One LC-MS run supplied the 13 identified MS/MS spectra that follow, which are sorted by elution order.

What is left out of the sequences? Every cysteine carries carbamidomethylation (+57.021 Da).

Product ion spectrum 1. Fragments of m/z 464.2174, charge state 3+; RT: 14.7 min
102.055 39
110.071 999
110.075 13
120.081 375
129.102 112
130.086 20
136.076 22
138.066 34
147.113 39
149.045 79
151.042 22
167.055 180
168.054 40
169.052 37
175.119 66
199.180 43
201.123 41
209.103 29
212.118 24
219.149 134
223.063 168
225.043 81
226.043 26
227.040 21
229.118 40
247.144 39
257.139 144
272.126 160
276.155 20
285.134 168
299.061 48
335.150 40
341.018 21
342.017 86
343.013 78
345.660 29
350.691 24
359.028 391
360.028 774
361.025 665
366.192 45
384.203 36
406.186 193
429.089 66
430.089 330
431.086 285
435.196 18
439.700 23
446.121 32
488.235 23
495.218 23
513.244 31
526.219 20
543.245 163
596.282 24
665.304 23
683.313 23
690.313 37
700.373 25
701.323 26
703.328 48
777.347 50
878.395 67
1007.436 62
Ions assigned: 110.071 = Imm-H; 120.081 = Imm-F; 406.186 = y3; 285.134 = b2; 543.245 = y4; 272.126 = y4++; 257.139 = a2; 878.395 = y7; 175.119 = y1; 1007.436 = y8; 777.347 = y6; 366.192 = b3-H2O; 335.150 = y2; 102.055 = Imm-E; 690.313 = y5; 384.203 = b3; 513.244 = b4; 345.660 = y5++; 701.323 = b6; 596.282 = b5-H2O; 439.700 = y7++; 495.218 = y8-H2O++; 683.313 = b6-H2O; 526.219 = y4-NH3
Sequence: HFVETSFHACR [confident, 99%]
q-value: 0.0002

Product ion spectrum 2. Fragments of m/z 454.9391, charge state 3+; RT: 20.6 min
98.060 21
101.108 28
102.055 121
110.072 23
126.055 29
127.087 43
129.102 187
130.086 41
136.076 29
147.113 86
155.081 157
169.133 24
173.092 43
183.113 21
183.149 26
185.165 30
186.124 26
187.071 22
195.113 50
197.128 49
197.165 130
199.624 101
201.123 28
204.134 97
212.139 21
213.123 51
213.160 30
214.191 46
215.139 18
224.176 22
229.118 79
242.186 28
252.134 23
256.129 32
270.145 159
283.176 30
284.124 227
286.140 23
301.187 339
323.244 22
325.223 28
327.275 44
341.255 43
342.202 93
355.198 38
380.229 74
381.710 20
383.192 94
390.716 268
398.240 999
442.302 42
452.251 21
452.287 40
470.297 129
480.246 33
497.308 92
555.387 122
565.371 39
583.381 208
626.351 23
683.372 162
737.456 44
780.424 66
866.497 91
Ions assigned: 390.716 = y8++; 583.381 = b6; 129.102 = y1-H2O; 555.387 = a6; 147.113 = y1; 780.424 = y8; 130.086 = y1-NH3; 565.371 = b6-H2O; 136.076 = Imm-Y; 201.123 = b2; 101.108 = Imm-K; 183.113 = b2-H2O; 452.251 = y4; 381.710 = y8-H2O++
Sequence: TVLLGVTGGIAAYK [fairly confident, 90%]
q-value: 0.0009
Organism: Roseburia intestinalis

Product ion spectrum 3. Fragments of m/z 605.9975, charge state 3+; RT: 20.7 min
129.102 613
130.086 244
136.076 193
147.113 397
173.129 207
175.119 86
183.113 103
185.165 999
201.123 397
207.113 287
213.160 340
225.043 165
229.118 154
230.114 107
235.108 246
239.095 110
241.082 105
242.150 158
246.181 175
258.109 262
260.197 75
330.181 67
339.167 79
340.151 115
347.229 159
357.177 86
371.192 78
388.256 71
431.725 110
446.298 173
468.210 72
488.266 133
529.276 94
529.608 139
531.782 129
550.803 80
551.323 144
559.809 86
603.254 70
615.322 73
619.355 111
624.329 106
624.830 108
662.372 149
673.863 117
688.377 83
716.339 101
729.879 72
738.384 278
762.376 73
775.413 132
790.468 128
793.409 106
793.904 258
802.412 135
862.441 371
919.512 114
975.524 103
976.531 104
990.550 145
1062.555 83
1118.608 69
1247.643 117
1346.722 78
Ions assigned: 185.165 = a2; 129.102 = y1-H2O; 147.113 = y1; 201.123 = internal-VT; 213.160 = b2; 738.384 = y13++; 258.109 = internal-QE; 793.904 = y14-NH3++; 130.086 = y1-NH3; 173.129 = internal-VT-CO; 246.181 = y2; 446.298 = y4; 347.229 = y3; 242.150 = internal-LQ; 229.118 = internal-EV; 662.372 = y6; 990.550 = y9; 551.323 = b5-H2O; 802.412 = y14++; 790.468 = y7; 1247.643 = y11; 673.863 = y12++; 919.512 = y8; 624.830 = y11++ isotope; 230.114 = internal-QE-CO; 793.409 = y14-H2O++; 624.329 = y11++; 183.113 = internal-VT-H2O; 357.177 = internal-QEV; 559.809 = y10++; 550.803 = y10-H2O++; 339.167 = internal-QEV-H2O; 371.192 = internal-LQE; 1346.722 = y12; 615.322 = y11-H2O++; 1118.608 = y10
Sequence: VLQEVEQAEKTDVTVK [confident, 99%]
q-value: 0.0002

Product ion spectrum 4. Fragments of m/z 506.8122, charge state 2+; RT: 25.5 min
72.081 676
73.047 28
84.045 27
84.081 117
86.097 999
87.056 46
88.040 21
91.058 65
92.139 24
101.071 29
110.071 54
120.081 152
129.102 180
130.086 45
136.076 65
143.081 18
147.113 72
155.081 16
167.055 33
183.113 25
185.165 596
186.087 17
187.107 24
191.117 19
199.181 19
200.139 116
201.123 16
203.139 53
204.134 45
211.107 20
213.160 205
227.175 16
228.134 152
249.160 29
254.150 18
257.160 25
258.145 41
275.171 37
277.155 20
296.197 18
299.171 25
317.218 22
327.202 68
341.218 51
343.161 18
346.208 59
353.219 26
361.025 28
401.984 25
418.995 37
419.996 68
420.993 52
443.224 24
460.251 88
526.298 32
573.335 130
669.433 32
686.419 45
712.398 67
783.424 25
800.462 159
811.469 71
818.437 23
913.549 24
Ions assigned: 86.097 = Imm-L/I; 72.081 = Imm-V; 185.165 = a2; 213.160 = b2; 129.102 = y1-H2O; 800.462 = y7; 228.134 = internal-LN; 573.335 = y5; 84.081 = Imm-K-NH3; 200.139 = internal-LN-CO; 460.251 = y4; 147.113 = y1; 327.202 = b3; 346.208 = y3; 341.218 = internal-LNI; 87.056 = Imm-N; 130.086 = y1-NH3; 686.419 = y6; 258.145 = y2-NH3; 275.171 = y2; 101.071 = Imm-Q; 84.045 = Imm-Q-NH3; 299.171 = internal-LNA; 257.160 = y2-H2O; 913.549 = y8; 443.224 = y4-NH3; 199.181 = internal-IL-CO; 186.087 = internal-NA; 227.175 = internal-IL
Sequence: VLNILNAQK [confident, 99%]
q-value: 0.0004
Organism: Roseburia intestinalis

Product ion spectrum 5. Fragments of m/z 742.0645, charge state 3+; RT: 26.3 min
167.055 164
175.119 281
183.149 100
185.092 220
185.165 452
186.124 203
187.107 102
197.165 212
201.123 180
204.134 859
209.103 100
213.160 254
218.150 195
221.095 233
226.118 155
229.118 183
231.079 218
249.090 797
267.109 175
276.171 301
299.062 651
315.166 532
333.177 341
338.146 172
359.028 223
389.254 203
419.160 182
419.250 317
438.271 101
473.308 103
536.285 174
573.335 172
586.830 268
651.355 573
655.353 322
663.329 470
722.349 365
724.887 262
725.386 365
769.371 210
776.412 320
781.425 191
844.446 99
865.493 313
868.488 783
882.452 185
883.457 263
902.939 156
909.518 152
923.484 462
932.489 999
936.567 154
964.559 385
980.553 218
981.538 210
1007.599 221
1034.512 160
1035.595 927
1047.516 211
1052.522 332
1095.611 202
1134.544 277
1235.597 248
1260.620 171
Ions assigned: 1035.595 = b10; 204.134 = y2; 651.355 = b12++; 315.166 = y3-H2O; 663.329 = y7; 923.484 = y9; 185.165 = a2; 964.559 = b9; 725.386 = b13++ isotope; 333.177 = y3; 1052.522 = y10; 655.353 = b6; 776.412 = y8; 865.493 = b8; 586.830 = b11++; 724.887 = b13++; 213.160 = b2; 1007.599 = a10; 186.124 = y2-H2O; 781.425 = b14++; 229.118 = internal-VE; 201.123 = internal-VE-CO; 267.109 = internal-HE; 338.146 = internal-AHE; 1260.620 = y12; 1034.512 = y10-H2O; 936.567 = a9; 187.107 = y2-NH3; 209.103 = internal-AH; 844.446 = b16-H2O++
Sequence: IVDGRNPIVAHEFLGSSVEGK [confident, 99%]
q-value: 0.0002
Organism: Roseburia intestinalis
Probable second peptide in the scan: FKLQEGEKVWAAEHVVGVAK, charge 3, m/z 742.41; its peaks: 218.150 = y2; 276.171 = b2; 389.254 = b3; 473.308 = y5; 909.518 = y9; 980.553 = y10

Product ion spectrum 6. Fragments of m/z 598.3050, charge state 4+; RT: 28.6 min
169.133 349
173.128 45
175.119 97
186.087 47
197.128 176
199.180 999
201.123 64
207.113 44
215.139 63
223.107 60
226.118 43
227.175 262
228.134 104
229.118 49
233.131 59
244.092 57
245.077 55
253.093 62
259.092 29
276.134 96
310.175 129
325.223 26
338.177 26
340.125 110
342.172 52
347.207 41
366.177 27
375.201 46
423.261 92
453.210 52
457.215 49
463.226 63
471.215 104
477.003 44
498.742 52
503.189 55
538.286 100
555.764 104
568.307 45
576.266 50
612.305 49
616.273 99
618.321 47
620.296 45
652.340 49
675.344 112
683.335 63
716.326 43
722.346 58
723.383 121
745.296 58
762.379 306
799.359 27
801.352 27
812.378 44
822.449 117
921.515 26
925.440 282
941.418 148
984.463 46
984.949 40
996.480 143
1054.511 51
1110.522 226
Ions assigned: 199.180 = a2; 169.133 = internal-PV-CO; 762.379 = y6; 925.440 = y7; 227.175 = b2; 1110.522 = y9; 197.128 = internal-PV; 996.480 = y8; 310.175 = y2; 675.344 = y5; 340.125 = internal-SHD; 228.134 = internal-LN; 555.764 = y9++; 538.286 = y4; 423.261 = y3; 201.123 = internal-DL-CO; 463.226 = y7++; 683.335 = internal-PVKNED; 253.093 = internal-HD; 244.092 = internal-NE; 503.189 = internal-YSHD; 245.077 = internal-ED; 453.210 = internal-SHDL; 498.742 = y8++; 612.305 = y10++; 229.118 = internal-DL; 186.087 = internal-NA; 984.463 = b17++; 568.307 = internal-PVKNE; 259.092 = internal-EE; 366.177 = internal-HDL; 325.223 = internal-PVK; 338.177 = y5++
Sequence: ILPVKNEDEELNAYSHDLYK [confident, 99%]
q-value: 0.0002
Organism: Roseburia intestinalis
Probable second peptide in the scan: AGFVVASVQYR, charge 2, m/z 598.83; its peaks: 175.119 = y1; 276.134 = b3; 375.201 = b4; 652.340 = y5; 822.449 = y7; 921.515 = y8

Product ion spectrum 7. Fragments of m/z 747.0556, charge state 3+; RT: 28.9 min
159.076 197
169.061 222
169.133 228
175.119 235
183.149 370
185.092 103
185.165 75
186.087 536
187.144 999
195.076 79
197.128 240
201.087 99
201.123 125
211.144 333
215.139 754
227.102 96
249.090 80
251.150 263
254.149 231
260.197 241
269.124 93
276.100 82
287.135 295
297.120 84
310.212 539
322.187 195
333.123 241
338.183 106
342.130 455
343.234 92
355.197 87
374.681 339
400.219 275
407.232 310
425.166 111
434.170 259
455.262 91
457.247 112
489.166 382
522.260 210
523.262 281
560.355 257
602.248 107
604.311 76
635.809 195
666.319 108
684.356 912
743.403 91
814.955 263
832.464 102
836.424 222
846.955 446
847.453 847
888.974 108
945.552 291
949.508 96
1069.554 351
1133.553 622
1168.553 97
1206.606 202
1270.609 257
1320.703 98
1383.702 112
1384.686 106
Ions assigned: 187.144 = a2; 684.356 = y6-CH4SO; 847.453 = y16++ isotope; 215.139 = b2; 1133.553 = y11; 310.212 = internal-PLV; 342.130 = internal-PED; 846.955 = y16++; 489.166 = internal-PEDM[Oxidation]; 1069.554 = y11-CH4SO; 374.681 = y6++; 407.232 = y3; 287.135 = internal-TGQ; 400.219 = b4; 814.955 = y16-CH4SO++; 434.170 = internal-TGQM[Oxidation]; 1270.609 = y12; 560.355 = internal-PLVLH; 260.197 = y2; 333.123 = internal-GQM[Oxidation]; 197.128 = b2-H2O; 254.149 = b3-H2O; 522.260 = y4; 1206.606 = y12-CH4SO; 635.809 = y12++; 457.247 = internal-M[Oxidation]PLV; 1383.702 = y13; 602.248 = internal-PEDM[Oxidation]I; 269.124 = internal-TGQ-H2O; 343.234 = y3-CH4SO
Sequence: LTGQM[Oxidation]PLVLHGGTGIPEDM[Oxidation]IK [confident, 99%]
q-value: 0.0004
Organism: Roseburia intestinalis

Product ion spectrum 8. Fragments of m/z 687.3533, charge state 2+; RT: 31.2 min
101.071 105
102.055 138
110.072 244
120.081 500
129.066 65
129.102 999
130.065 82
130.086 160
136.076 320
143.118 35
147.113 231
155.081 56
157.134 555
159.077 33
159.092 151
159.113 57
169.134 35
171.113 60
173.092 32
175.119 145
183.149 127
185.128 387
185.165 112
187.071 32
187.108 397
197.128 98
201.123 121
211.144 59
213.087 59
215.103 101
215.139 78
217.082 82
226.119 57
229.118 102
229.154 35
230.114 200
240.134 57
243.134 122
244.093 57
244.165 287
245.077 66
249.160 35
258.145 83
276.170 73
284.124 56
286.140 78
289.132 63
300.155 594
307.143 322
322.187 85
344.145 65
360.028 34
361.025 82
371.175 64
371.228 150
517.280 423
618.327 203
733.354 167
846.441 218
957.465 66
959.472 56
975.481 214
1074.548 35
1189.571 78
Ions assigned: 129.102 = y1-H2O; 300.155 = b3; 157.134 = a2; 517.280 = y4; 185.128 = b2; 307.143 = y2; 147.113 = y1; 846.441 = y7; 975.481 = y8; 618.327 = y5; 733.354 = y6; 130.086 = y1-NH3; 102.055 = Imm-E; 1189.571 = y10; 286.140 = internal-ADV; 957.465 = y8-H2O; 344.145 = internal-DVE; 371.175 = internal-PIC; 289.132 = y2-H2O; 1074.548 = y9
Sequence: LADVEIDTPICK [confident, 99%]
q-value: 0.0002
Organism: Roseburia intestinalis

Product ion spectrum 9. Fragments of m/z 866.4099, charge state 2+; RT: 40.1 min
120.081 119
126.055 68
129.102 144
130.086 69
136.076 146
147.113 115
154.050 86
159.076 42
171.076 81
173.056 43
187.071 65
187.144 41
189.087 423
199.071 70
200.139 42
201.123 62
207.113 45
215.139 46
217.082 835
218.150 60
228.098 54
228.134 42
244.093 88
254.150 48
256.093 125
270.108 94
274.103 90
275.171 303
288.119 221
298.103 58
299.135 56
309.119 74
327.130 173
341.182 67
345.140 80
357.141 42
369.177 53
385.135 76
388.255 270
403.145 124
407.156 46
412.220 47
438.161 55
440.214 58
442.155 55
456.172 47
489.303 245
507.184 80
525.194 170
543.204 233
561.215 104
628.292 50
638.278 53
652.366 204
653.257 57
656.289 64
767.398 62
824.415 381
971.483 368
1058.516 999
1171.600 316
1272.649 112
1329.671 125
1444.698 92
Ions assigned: 1058.516 = y10; 217.082 = b2; 189.087 = a2; 824.415 = y8; 971.483 = y9; 1171.600 = y11; 275.171 = y3; 388.255 = y4; 489.303 = y5; 543.204 = b6-H2O; 288.119 = b3; 652.366 = y6; 136.076 = Imm-Y; 129.102 = y1-H2O; 256.093 = internal-DGT-H2O; 1329.671 = y13; 403.145 = b4; 120.081 = Imm-F; 147.113 = y1; 1272.649 = y12; 561.215 = b6; 270.108 = b3-H2O; 1444.698 = y14; 274.103 = internal-DGT; 244.093 = internal-ADG; 345.140 = internal-ADGT; 385.135 = b4-H2O; 199.071 = b2-H2O; 130.086 = y1-NH3; 187.071 = internal-AD; 656.289 = b7-H2O; 767.398 = y7; 201.123 = y2-NH3; 218.150 = y2; 442.155 = b5-H2O; 215.139 = internal-TI; 407.156 = internal-SFGD; 173.056 = internal-DG; 159.076 = internal-GT; 200.139 = y2-H2O; 187.144 = internal-TI-CO
Sequence: SEADGTISFGDYTLGAK [confident, 99%]
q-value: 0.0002

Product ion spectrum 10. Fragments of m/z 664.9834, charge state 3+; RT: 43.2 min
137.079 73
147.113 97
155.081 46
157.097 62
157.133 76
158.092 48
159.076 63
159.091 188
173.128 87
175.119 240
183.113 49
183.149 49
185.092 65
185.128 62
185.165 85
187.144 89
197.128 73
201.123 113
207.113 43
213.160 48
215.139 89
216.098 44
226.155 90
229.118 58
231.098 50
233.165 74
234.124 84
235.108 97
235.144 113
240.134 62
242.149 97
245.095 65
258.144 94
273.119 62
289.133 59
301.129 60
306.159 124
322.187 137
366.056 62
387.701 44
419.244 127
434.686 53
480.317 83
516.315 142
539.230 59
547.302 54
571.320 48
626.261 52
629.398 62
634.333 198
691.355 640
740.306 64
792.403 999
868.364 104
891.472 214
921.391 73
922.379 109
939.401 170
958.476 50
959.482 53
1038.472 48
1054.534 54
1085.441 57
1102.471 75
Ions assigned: 792.403 = y7; 691.355 = y6; 175.119 = y1; 891.472 = y8; 634.333 = y5; 939.401 = b9; 419.244 = y3; 306.159 = y2; 201.123 = internal-VT; 922.379 = b9-NH3; 868.364 = b8; 242.149 = internal-QL; 235.108 = internal-AY; 258.144 = internal-VTG; 173.128 = internal-VT-CO; 1102.471 = b10; 921.391 = b9-H2O; 185.092 = b2; 740.306 = b6; 159.076 = internal-TG; 157.097 = a2; 240.134 = internal-VTG-H2O; 273.119 = internal-GSQ; 289.133 = y2-NH3; 539.230 = internal-PFFM[Oxidation]; 1085.441 = b10-NH3; 547.302 = y4; 1054.534 = y9; 626.261 = b5; 183.113 = internal-VT-H2O; 1038.472 = b10-CH4SO; 158.092 = y1-NH3; 387.701 = y7-H2O++; 216.098 = internal-SQ; 207.113 = internal-AY-CO
Sequence: SPFFM[Oxidation]NAGAYVTGSQLMR [confident, 99%]
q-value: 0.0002

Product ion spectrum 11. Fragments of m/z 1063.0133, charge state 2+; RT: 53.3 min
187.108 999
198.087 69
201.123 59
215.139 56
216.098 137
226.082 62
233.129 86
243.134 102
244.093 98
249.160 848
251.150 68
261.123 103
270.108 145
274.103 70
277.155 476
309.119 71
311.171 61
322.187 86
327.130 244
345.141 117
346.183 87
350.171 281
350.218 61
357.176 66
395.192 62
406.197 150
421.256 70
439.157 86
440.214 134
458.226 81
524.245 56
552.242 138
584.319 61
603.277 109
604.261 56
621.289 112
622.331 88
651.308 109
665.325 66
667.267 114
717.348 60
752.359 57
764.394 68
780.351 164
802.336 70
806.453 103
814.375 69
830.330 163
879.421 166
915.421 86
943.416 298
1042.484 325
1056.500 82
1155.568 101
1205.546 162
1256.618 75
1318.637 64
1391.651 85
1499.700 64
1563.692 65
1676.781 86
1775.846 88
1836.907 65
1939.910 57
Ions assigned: 187.108 = y2; 249.160 = a2; 277.155 = b2; 350.171 = y3; 327.130 = internal-ENT-H2O; 879.421 = b7-H2O; 406.197 = b3; 216.098 = internal-NT; 345.141 = internal-ENT; 621.289 = b5; 603.277 = b5-H2O; 261.123 = internal-YP; 243.134 = internal-LE; 244.093 = internal-EN; 1775.846 = b15; 233.129 = internal-YP-CO; 439.157 = internal-DDAH; 1676.781 = b14; 322.187 = internal-AHL; 1391.651 = y12; 458.226 = internal-LENT; 421.256 = internal-AHLV; 198.087 = internal-NT-H2O; 251.150 = internal-HL; 357.176 = internal-LEN; 1563.692 = b13; 226.082 = internal-EN-H2O; 350.218 = internal-HLV; 717.348 = b6-NH3; 215.139 = internal-TL; 604.261 = b5-NH3
Sequence: YLENTLYDIDDAHLVYPA [fairly confident, 90%]
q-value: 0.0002
Organism: Roseburia intestinalis

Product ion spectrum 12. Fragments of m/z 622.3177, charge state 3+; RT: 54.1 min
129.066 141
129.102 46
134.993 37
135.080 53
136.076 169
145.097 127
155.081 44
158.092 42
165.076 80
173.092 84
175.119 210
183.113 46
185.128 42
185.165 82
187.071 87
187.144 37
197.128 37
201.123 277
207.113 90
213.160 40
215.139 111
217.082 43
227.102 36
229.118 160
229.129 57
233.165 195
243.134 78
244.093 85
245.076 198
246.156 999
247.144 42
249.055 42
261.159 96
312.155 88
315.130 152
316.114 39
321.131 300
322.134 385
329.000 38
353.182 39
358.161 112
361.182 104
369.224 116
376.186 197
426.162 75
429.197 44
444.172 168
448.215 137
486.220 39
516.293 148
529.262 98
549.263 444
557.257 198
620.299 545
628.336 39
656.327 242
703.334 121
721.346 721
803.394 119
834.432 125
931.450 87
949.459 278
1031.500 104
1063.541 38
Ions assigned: 246.156 = y2; 721.346 = y7; 620.299 = y6; 549.263 = y5; 949.459 = y9; 201.123 = internal-LD-CO; 656.327 = b7; 175.119 = y1; 557.257 = b6; 245.076 = internal-DE; 376.186 = internal-FLD; 233.165 = internal-FL-CO; 444.172 = b5; 229.118 = internal-LD; 315.130 = b4; 129.066 = b2; 448.215 = y4; 145.097 = internal-TA-CO; 834.432 = y8; 703.334 = y7-H2O; 803.394 = b8; 358.161 = internal-DEL; 215.139 = internal-IT; 361.182 = y3; 1031.500 = b10; 529.262 = a6; 261.159 = internal-FL; 931.450 = y9-H2O; 187.071 = internal-AD; 244.093 = internal-GAD; 173.092 = internal-TA; 185.165 = internal-LV-CO; 243.134 = internal-EL; 426.162 = b5-H2O; 229.129 = y2-NH3; 155.081 = internal-TA-H2O; 429.197 = internal-ADEL; 217.082 = internal-DE-CO; 247.144 = internal-VF; 158.092 = y1-NH3; 213.160 = internal-LV; 316.114 = internal-ADE; 197.128 = internal-IT-H2O; 187.144 = internal-IT-CO
Sequence: AGADELVFLDITATSDAR [confident, 99%]
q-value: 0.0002
Organism: Roseburia intestinalis

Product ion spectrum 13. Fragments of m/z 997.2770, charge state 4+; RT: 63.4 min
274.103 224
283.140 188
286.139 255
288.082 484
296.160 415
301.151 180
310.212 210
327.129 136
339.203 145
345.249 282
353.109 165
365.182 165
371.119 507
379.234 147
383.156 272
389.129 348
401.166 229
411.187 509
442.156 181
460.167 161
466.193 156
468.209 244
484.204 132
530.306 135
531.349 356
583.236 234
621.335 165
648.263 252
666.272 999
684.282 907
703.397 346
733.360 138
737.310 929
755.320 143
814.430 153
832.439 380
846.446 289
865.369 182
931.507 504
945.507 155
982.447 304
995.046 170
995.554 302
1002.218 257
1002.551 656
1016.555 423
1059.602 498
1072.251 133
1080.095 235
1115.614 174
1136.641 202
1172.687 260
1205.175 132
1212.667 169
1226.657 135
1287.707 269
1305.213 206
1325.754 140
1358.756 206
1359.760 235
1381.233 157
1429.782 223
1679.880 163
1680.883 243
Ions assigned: 666.272 = b7-H2O; 737.310 = b8-H2O; 684.282 = b7; 1002.551 = y29+++ isotope; 411.187 = b4; 931.507 = y9; 1059.602 = y10; 288.082 = internal-DGD; 296.160 = b3; 832.439 = y8; 531.349 = y5; 389.129 = internal-DGDT; 703.397 = y7; 982.447 = b10; 995.554 = y19++ isotope; 345.249 = y3; 1287.707 = y12; 1172.687 = y11; 1002.218 = y29+++; 286.139 = internal-IDG; 468.209 = b5; 1680.883 = y16 isotope; 1359.760 = y13 isotope; 1080.095 = y21++; 583.236 = b6; 401.166 = internal-IDGD; 274.103 = internal-GDT; 1429.782 = y14; 310.212 = internal-LPV; 1358.756 = y13; 1305.213 = y25++; 1136.641 = y22++; 283.140 = internal-GPQ; 865.369 = b9-H2O; 301.151 = internal-TAQ; 995.046 = y19++; 1679.880 = y16; 814.430 = y8-H2O; 339.203 = internal-PQI; 755.320 = b8; 530.306 = y10++; 1205.175 = y23++
Sequence: [Gln->pyro-Glu]-QAIDGDTAQVGPQIAEHLGLPVISYAADIKVEGDSVVVK [confident, 99%]
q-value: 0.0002
Organism: Roseburia intestinalis

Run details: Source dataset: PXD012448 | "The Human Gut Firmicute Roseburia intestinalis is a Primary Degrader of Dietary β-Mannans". Organism(s): Roseburia intestinalis L1-82. Sample conditions: strain: L1-82; genome: PRJNA30005; medium: YCFA with 0.5% acetylated galactoglucomannan; time: mid-exponential phase. Proteolysis: trypsin. These are HCD spectra acquired on Q Exactive.